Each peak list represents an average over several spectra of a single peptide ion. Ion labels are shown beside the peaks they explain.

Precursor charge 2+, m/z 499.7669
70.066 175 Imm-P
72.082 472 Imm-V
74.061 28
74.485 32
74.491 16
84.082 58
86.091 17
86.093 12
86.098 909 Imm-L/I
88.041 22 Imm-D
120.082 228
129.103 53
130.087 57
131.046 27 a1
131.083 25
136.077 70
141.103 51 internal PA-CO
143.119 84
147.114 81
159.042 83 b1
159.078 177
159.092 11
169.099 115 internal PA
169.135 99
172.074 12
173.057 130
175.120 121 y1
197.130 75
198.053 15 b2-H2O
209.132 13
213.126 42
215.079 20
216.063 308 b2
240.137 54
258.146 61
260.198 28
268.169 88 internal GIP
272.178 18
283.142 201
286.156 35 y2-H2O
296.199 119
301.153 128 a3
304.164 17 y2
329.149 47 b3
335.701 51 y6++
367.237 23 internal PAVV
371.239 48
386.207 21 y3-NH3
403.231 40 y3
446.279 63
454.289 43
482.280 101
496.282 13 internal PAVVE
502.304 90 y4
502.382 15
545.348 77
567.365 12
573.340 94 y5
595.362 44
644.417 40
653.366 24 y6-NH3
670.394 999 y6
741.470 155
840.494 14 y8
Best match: (carb)-DGIPAVVER
Estimated confidence: near certain, 99%
Chemical formula: C42H71N13O15; Order not fixed by the main ion series: none

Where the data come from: The biological source of the sample is Escherichia coli. For these spectra the fragmentation method was HCD.